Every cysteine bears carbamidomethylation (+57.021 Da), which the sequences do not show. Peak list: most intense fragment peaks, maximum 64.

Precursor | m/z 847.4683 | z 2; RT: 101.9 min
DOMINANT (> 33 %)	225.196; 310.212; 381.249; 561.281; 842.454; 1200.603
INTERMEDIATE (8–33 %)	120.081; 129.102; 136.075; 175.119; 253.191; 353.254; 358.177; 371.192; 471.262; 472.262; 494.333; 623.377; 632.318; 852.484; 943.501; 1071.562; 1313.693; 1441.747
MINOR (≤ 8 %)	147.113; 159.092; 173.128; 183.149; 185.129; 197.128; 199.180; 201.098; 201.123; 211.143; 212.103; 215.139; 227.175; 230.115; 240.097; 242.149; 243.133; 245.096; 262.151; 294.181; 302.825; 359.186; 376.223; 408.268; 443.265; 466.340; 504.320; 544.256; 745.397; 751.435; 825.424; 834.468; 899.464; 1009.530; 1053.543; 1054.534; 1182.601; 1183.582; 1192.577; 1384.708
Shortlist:
1) (+26)-LLGALEQTPLAPMASR | 90%
PTMs: an acetaldehyde adduct on the N-terminus | Explained intensity: 81% | Backbone bonds with an ion: 12 of 15 | Protein: Myosin XVB (Myo15b, I7HPW8) | Protein positions: 1615-1630 | Precursor neutral mass: 1692.922 Da
Fragment matches:
| m/z | ion |
|---|---|
| 175.119 | y1 |
| 262.151 | y2 |
| 561.281 | y5 |
| 632.318 | y6 |
| 745.397 | y7 |
| 842.454 | y8 |
| 943.501 | y9 |
| 1071.562 | y10 |
| 1200.603 | y11 |
| 1313.693 | y12 |
| 1441.747 | y14 |
| 253.191 | b2 |
| 310.212 | b3 |
| 381.249 | b4 |
| 494.333 | b5 |
| 623.377 | b6 |
| 751.435 | b7 |
| 852.484 | b8 |
| 544.256 | y5-NH3 |
| 825.424 | y8-NH3 |
| 1053.543 | y10-H2O |
| 1054.534 | y10-NH3 |
| 1182.601 | y11-H2O |
| 1183.582 | y11-NH3 |
| 834.468 | b8-H2O |
| 225.196 | a2 |
| 353.254 | a4 |
| 466.340 | a5 |
| 183.149 | internal PL-CO |
| 185.129 | internal AL |
| 211.143 | internal PL |
| 212.103 | internal QT-H2O |
| 215.139 | internal LE-CO |
| 230.115 | internal QT |
| 242.149 | internal LGA |
| 243.133 | internal LE |
| 371.192 | internal LEQ |

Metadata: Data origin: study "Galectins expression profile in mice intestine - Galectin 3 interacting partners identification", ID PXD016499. organism=Mus musculus. Conditions of this sample: strain: C57BL/6; material: jejunum enterocytes. Digestion was done with trypsin. Peptide fragmentation: HCD.